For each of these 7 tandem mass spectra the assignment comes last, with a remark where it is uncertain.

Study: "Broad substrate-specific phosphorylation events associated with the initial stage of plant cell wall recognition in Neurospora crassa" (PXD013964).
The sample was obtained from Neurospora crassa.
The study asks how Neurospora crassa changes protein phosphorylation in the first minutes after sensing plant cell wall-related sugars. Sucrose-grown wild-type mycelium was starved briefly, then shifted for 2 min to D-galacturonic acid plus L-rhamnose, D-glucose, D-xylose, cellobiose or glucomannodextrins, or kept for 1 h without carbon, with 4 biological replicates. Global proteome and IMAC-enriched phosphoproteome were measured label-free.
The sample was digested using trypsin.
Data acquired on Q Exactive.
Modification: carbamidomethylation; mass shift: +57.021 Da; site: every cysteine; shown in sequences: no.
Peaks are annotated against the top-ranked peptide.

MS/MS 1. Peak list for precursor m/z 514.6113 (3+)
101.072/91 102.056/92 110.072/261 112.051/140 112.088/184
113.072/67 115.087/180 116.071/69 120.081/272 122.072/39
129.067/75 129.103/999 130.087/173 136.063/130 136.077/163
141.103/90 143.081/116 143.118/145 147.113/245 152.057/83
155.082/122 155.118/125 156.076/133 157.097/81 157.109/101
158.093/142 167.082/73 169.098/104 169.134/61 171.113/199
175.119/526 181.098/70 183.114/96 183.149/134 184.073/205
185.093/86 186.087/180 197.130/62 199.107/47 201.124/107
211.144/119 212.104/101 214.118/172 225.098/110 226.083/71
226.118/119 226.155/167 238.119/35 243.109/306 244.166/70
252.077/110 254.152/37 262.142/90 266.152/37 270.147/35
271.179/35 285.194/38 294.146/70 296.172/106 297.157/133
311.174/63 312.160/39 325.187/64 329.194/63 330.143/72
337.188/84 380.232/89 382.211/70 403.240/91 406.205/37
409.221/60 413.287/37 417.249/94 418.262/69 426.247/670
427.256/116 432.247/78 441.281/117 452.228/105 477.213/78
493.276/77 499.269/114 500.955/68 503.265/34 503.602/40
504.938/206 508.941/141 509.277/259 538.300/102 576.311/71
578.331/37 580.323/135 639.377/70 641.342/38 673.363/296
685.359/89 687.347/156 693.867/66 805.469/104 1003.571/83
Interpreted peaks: 175.119 [y1]; 329.194 [y3]; 426.247 [y4]; 452.228 [y8^2+]; 271.179 [b3]; 441.281 [b5]; 639.377 [b7]; 157.109 [y1-H2O]; 158.093 [y1-NH3]; 409.221 [y4-NH3]; 509.277 [y5-H3PO4]; 580.323 [y6-H3PO4]; 805.469 [y8-H3PO4]; 403.240 [y8-H3PO4^2+]; 1003.571 [y10-H3PO4]; 183.114 [b2-NH3]; 254.152 [b3-NH3]; 325.187 [b4-NH3]; 413.287 [a5]; 508.941 [p-NH3^3+]; 214.118 [int(AAA)]; 112.088 [imm R-NH3]
Top candidate: KAAAVPTPKAT(+79.97)PPGR
Est. probability: 99%

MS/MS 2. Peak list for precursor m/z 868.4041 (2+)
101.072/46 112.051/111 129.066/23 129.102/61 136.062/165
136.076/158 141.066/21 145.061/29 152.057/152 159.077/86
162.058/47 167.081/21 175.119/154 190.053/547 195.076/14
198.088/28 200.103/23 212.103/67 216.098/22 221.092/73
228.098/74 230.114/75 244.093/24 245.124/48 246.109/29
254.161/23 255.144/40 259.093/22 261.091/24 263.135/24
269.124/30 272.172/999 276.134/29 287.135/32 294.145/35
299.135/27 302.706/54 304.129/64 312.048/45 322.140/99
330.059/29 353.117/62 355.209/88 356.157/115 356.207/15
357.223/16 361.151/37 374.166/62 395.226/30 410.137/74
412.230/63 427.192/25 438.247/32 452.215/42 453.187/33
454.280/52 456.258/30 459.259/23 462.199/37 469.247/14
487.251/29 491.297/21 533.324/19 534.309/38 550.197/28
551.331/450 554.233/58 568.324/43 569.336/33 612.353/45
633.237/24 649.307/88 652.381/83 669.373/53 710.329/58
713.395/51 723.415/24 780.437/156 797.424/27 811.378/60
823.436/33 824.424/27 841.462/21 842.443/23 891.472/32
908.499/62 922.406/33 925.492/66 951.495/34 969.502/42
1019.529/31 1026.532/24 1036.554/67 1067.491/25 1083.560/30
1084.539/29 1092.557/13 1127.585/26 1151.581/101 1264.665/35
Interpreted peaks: 175.119 [y1]; 649.307 [y5]; 145.061 [b2]; 246.109 [b3]; 374.166 [b4]; 487.251 [b5]; 357.223 [y3-H3PO4]; 454.280 [y4-H3PO4]; 551.331 [y5-H3PO4]; 652.381 [y6-H3PO4]; 723.415 [y7-H3PO4]; 780.437 [y8-H3PO4]; 908.499 [y9-H3PO4]; 1036.554 [y10-H3PO4]; 1151.581 [y11-H3PO4]; 1264.665 [y12-H3PO4]; 228.098 [b3-H2O]; 356.157 [b4-H2O]; 459.259 [a5]; 212.103 [int(GAT-H2O)]; 230.114 [int(GAT)]; 269.124 [int(GTQ-H2O)]; 287.135 [int(GTQ)]; 101.072 [imm Q]
Top candidate: SGTQIDQQGATPPLS(+79.97)R
Est. probability: 99%

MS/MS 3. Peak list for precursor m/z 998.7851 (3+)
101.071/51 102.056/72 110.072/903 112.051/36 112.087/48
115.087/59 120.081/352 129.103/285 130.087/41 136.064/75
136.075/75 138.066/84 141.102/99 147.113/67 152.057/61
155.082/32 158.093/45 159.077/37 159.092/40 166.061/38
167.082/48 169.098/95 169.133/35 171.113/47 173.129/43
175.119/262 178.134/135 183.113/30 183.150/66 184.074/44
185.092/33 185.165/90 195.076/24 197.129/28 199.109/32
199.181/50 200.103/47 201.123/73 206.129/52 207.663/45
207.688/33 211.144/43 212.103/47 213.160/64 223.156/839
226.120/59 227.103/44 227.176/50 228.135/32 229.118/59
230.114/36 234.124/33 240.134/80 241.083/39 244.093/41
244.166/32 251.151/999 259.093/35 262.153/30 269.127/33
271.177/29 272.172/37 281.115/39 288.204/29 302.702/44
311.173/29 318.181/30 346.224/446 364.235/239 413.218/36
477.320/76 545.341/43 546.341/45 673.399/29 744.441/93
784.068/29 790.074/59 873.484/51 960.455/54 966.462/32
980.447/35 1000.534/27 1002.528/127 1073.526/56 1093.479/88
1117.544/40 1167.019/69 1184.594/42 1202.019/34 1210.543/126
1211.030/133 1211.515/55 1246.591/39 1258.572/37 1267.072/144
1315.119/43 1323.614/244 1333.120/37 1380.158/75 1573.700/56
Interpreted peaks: 175.119 [y1]; 288.204 [y2]; 545.341 [y5]; 673.399 [y6]; 744.441 [y7]; 873.484 [y8]; 1002.528 [y9]; 1117.544 [y10]; 1246.591 [y11]; 251.151 [b2]; 364.235 [b3]; 477.320 [b4]; 158.093 [y1-NH3]; 271.177 [y2-NH3]; 1573.700 [y14-H3PO4]; 980.447 [y17-H3PO4^2+]; 1093.479 [y19-H3PO4^2+]; 1167.019 [y20-H3PO4^2+]; 1210.543 [y21-H3PO4^2+]; 1267.072 [y22-H3PO4^2+]; 1323.614 [y23-H3PO4^2+]; 1380.158 [y24-H3PO4^2+]; 346.224 [b3-H2O]; 546.341 [b5-H2O]; 223.156 [a2]; 159.077 [int(SA)]; 171.113 [int(AV)]; 173.129 [int(LS-CO)]; 183.113 [int(LS-H2O)]; 185.165 [int(VL-CO)]; 199.109 [int(PE-CO)]; 199.181 [int(LI-CO)]; 200.103 [int(AQ)]; 201.123 [int(LS)]; 213.160 [int(VL)]; 227.103 [int(PE)]; 227.176 [int(LI)]; 241.083 [int(EE-H2O)]; 259.093 [int(EE)]; 101.071 [imm Q]; 102.056 [imm E]; 110.072 [imm H]; 112.087 [imm R-NH3]; 120.081 [imm F]
Top candidate: HLILSFPERDDES(+79.97)EEDEEAQSAVLR
Est. probability: 98%

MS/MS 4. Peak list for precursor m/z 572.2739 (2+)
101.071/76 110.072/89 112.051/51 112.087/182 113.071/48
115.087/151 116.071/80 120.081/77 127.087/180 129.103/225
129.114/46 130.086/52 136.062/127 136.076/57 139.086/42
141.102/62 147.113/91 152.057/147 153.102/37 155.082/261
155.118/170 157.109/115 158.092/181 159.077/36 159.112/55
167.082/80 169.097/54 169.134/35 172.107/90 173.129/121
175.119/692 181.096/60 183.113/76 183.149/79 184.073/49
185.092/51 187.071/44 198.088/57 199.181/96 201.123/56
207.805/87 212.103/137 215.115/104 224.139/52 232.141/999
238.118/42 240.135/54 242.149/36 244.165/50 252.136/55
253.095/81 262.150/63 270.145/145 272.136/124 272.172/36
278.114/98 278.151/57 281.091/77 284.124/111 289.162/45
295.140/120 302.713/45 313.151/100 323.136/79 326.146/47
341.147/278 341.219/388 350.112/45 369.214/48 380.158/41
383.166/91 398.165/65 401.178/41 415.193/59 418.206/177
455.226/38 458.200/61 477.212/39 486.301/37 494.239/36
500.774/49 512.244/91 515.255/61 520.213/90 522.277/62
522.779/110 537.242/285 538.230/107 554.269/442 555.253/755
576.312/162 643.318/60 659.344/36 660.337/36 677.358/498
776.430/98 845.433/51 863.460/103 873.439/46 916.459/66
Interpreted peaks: 175.119 [y1]; 262.150 [y2]; 576.312 [y5]; 677.358 [y6]; 776.430 [y7]; 863.460 [y8]; 281.091 [b2]; 157.109 [y1-H2O]; 158.092 [y1-NH3]; 659.344 [y6-H2O]; 660.337 [y6-NH3]; 183.113 [b2-H3PO4]; 270.145 [b3-H3PO4]; 350.112 [b3-H2O]; 369.214 [b4-H3PO4]; 253.095 [a2]; 101.071 [imm Q]; 112.087 [imm R-NH3]; 129.114 [imm R]
Top candidate: S(+79.97)LSVTSQVSR
Est. probability: 95%

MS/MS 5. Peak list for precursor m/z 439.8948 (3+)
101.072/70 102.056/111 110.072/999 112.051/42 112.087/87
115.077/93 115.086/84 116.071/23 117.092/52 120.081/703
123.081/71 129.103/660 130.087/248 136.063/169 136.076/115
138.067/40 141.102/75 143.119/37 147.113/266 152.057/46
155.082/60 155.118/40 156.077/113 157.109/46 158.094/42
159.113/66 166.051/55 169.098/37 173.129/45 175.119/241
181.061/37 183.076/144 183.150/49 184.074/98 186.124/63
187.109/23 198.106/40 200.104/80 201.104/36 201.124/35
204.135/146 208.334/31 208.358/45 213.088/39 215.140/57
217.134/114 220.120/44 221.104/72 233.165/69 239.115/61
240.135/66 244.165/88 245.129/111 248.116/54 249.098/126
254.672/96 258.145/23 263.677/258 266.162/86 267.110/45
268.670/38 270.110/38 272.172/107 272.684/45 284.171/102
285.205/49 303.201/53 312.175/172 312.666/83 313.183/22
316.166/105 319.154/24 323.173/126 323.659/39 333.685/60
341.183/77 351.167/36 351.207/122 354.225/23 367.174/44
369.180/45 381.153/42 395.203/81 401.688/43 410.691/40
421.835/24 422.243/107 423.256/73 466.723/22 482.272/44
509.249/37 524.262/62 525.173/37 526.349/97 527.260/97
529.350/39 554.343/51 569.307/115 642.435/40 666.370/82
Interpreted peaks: 147.113 [y1]; 204.135 [y2]; 351.207 [y3]; 422.243 [y4]; 569.307 [y5]; 666.370 [y6]; 333.685 [y6^2+]; 285.205 [b2]; 129.103 [y1-H2O]; 130.087 [y1-NH3]; 186.124 [y2-H2O]; 187.109 [y2-NH3]; 354.225 [b3-H2O]; 554.343 [b5-H3PO4]; 316.166 [int(PFA)]; 112.087 [imm R-NH3]; 120.081 [imm F]
Top candidate: RKSS(+79.97)LPFAFGK
Est. probability: 55%
Alternatives: RKS(+79.97)SLPFAFGK, probability 45%
These differ only in where the modification sits.

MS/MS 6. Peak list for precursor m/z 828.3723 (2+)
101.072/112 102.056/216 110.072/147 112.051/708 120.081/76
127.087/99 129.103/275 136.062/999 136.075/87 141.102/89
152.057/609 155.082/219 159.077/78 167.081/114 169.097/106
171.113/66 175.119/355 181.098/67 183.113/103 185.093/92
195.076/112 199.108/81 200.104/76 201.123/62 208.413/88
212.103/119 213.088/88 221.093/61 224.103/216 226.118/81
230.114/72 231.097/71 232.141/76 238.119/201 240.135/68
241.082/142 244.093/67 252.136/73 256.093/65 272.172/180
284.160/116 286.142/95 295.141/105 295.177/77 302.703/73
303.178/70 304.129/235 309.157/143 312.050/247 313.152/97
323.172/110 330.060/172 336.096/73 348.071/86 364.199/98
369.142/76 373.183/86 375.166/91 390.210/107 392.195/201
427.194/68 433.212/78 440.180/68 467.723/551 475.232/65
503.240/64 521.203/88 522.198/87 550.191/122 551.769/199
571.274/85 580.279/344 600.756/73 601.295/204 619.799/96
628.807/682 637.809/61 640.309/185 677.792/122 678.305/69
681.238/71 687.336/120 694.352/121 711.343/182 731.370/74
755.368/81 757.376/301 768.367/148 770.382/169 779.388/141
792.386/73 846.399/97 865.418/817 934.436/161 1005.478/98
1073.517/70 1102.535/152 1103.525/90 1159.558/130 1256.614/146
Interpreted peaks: 175.119 [y1]; 232.141 [y2]; 303.178 [y3]; 390.210 [y4]; 640.309 [y6]; 711.343 [y7]; 768.367 [y8]; 865.418 [y9]; 433.212 [y9^2+]; 600.756 [y12^2+]; 677.792 [y14^2+]; 201.123 [b2]; 373.183 [y4-NH3]; 934.436 [y10-H3PO4]; 467.723 [y10-H3PO4^2+]; 1005.478 [y11-H3PO4]; 503.240 [y11-H3PO4^2+]; 1102.535 [y12-H3PO4]; 551.769 [y12-H3PO4^2+]; 1159.558 [y13-H3PO4]; 580.279 [y13-H3PO4^2+]; 1256.614 [y14-H3PO4]; 628.807 [y14-H3PO4^2+]; 183.113 [b2-H2O]; 284.160 [b3-H2O]; 779.388 [p-H3PO4^2+]; 226.118 [int(GPA)]; 252.136 [int(PGP)]; 286.142 [int(STP)]; 313.152 [int(PGAS)]; 323.172 [int(PGPA)]; 336.096 [int(PAS(+79.97))]; 136.075 [imm Y]
Top candidate: ISTPGPAS(+79.97)PGASYSAGR
Est. probability: 99%

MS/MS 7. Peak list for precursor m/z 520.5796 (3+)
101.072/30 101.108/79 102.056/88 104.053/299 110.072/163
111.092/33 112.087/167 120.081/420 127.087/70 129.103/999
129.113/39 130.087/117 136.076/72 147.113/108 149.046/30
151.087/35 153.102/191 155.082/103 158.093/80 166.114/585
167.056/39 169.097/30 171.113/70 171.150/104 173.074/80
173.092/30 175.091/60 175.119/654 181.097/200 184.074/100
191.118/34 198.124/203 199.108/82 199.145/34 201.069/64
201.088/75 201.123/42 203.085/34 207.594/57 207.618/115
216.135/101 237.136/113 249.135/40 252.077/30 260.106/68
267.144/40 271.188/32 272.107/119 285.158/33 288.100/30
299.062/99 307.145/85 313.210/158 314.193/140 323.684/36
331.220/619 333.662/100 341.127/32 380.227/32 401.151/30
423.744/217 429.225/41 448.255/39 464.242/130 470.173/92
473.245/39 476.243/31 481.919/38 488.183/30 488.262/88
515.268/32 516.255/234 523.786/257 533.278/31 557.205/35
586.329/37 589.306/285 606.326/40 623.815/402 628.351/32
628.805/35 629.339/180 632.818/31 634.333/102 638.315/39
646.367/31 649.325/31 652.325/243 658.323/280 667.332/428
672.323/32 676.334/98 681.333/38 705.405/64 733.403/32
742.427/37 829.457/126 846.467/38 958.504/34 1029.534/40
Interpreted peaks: 175.119 [y1]; 331.220 [y2]; 166.114 [y2^2+]; 533.278 [y4]; 267.144 [y4^2+]; 646.367 [y5]; 323.684 [y5^2+]; 380.227 [y6^2+]; 846.467 [y7]; 423.744 [y7^2+]; 488.262 [y8^2+]; 523.786 [y9^2+]; 589.306 [y10^2+]; 216.135 [b2]; 401.151 [b7^2+]; 158.093 [y1-NH3]; 313.210 [y2-H2O]; 314.193 [y2-NH3]; 429.225 [y3-NH3]; 515.268 [y4-H2O]; 516.255 [y4-NH3]; 628.351 [y5-H2O]; 629.339 [y5-NH3]; 742.427 [y6-NH3]; 829.457 [y7-NH3]; 958.504 [y8-NH3]; 1029.534 [y9-NH3]; 623.815 [y11-H3PO4^2+]; 667.332 [y12-H3PO4^2+]; 198.124 [b2-H2O]; 199.108 [b2-NH3]; 285.158 [b3-H3PO4]; 101.108 [a1]; 173.092 [int(AE-CO)]; 175.091 [int(MA-CO)]; 201.088 [int(AE)]; 201.123 [int(SL)]; 203.085 [int(MA)]; 102.056 [imm E]; 104.053 [imm M]; 112.087 [imm R-NH3]; 129.113 [imm R]
Top candidate: KSS(+79.97)MAESLLSDRR
Est. probability: 98%